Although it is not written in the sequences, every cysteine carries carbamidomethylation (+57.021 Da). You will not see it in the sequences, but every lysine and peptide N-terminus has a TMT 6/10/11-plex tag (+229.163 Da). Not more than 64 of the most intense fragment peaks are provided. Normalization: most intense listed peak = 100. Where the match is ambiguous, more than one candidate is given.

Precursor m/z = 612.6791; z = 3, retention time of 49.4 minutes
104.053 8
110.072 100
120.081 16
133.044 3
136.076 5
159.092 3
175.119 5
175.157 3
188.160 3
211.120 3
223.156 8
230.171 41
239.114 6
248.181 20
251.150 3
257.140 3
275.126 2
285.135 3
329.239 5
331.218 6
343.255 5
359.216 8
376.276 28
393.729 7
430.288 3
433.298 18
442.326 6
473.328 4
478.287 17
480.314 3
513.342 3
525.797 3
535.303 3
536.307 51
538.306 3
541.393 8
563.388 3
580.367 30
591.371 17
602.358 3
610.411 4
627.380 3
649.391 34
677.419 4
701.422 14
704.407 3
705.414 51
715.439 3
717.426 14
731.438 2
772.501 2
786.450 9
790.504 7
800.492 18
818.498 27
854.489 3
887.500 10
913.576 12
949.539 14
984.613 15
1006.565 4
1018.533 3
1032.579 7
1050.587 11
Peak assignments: 376.276 y1 +K | 536.307 y2 +C | 649.391 y3 +I | 786.450 y4 +H | 393.729 y4(2+) | 887.500 y5 +T | 1018.533 y6 +M | 331.218 b1 +T | 478.287 b2 +F | 591.371 b3 +I | 705.414 b4 +N | 818.498 b5 +L | 949.539 b6 +M | 1050.587 b7 +T | 800.492 b5-H2O | 1032.579 b7-H2O | 677.419 a4 | 790.504 a5 | 211.120 internal TH-CO | 223.156 internal HI-CO | 239.114 internal TH | 251.150 internal HI | 104.053 immonium M | 110.072 immonium H | 120.081 immonium F | 133.044 immonium C(cam) | 230.171 intact tag
Best match: TFINLMTHICK (prob. 0.99)
PTMs: only the fixed ones | Calculated mass: 1835.0203 Da | Backbone bonds with an ion: 10 of 10 | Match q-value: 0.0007 | Protein match: V-type proton ATPase subunit H (ATP6V1H, Q9UI12) | Protein positions: 76-86 | Measured neutral mass: 1835.015 Da

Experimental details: Organism of origin: Homo sapiens. The digestion used trypsin. Acquisition details: instrument Q Exactive, fragmentation HCD.